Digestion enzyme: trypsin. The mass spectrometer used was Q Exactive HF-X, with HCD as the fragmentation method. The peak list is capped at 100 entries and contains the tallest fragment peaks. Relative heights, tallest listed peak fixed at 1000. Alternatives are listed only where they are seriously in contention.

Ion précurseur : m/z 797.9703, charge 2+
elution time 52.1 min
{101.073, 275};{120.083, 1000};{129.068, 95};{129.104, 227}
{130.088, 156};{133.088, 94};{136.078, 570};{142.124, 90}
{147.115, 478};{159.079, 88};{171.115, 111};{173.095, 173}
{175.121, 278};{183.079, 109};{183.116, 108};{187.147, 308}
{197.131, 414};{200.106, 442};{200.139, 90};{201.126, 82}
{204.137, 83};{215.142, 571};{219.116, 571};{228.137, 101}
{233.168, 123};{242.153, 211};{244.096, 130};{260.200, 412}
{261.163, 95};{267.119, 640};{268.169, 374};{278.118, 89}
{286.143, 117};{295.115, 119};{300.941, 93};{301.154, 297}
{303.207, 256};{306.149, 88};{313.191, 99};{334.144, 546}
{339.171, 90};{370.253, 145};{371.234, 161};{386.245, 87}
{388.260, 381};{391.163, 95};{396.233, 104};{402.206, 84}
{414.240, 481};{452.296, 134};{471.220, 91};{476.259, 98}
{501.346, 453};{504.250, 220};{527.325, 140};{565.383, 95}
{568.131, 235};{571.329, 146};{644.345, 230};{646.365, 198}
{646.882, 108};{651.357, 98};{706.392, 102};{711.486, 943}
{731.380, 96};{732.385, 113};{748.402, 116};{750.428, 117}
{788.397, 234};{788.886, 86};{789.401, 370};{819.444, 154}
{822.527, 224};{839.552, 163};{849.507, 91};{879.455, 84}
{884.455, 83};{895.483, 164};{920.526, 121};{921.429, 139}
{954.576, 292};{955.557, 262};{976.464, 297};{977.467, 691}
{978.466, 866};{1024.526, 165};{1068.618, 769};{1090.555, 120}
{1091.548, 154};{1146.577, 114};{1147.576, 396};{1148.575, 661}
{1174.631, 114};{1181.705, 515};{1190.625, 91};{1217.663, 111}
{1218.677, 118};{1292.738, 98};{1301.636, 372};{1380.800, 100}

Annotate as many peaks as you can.
m/z 711.486: y6
m/z 1068.618: y9
m/z 215.142: b2
m/z 1181.705: y10
m/z 414.240: b4
m/z 147.115: y1
m/z 501.346: y4
m/z 197.131: b2-H2O
m/z 260.200: y2
m/z 388.260: y3
m/z 268.169: b3-H2O
m/z 187.147: a2
m/z 301.154: int(TAQ)
m/z 954.576: y8
m/z 101.073: imm Q
m/z 129.104: y1-H2O
m/z 839.552: y7
m/z 371.234: y3-NH3
m/z 130.088: y1-NH3
m/z 370.253: y3-H2O
m/z 527.325: b5
m/z 396.233: b4-H2O
m/z 1380.800: y12
m/z 313.191: int(AQL)
m/z 1292.738: y11-NH3
m/z 386.245: a4
m/z 884.455: b8

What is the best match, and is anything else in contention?
LTAQLNDQPILQIK
Probability correct: 99%
Probably mixed in: ADFIGIGMGSPGTVDR/2 at m/z 796.90, with y1 175.121, b3 334.144, b5 504.250, y6 644.345, y7 731.380, y8 788.397, y10 976.464, y12 1146.577